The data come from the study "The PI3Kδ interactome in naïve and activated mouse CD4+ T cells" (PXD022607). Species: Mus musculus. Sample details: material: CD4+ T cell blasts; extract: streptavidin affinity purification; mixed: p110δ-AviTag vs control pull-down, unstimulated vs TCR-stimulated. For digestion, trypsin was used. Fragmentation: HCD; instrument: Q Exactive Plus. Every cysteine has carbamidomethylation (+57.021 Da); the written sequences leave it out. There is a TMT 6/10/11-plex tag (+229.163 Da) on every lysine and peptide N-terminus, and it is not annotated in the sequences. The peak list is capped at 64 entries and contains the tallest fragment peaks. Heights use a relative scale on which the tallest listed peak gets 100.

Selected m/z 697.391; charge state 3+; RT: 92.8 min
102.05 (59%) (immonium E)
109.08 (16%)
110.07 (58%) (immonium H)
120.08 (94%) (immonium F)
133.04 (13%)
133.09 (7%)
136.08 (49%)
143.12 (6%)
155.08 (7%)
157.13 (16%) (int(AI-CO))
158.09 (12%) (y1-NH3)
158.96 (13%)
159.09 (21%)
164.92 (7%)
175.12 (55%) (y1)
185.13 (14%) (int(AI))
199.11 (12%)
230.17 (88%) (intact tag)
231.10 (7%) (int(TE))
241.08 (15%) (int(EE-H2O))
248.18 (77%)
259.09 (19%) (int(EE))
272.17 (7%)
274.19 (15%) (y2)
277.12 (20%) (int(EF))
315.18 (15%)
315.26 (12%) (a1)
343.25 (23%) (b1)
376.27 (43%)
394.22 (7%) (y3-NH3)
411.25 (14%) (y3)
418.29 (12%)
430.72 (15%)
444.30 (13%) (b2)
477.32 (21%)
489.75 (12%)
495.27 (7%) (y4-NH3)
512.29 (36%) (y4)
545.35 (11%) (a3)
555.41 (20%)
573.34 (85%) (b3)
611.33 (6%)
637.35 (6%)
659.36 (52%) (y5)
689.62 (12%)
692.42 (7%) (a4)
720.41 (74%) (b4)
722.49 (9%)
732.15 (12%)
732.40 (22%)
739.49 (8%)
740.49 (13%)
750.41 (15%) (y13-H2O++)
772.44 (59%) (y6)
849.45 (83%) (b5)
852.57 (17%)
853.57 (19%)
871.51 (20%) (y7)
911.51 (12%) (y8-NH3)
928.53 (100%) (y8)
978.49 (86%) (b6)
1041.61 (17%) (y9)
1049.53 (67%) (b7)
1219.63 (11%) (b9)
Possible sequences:
1. LTEFEEAIGVIFTHVR | 90%
Modifications: only the fixed ones
Molecular formula: C94[13C]4H153N22[15N]O27
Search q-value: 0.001
Precursor neutral mass: 2089.151 Da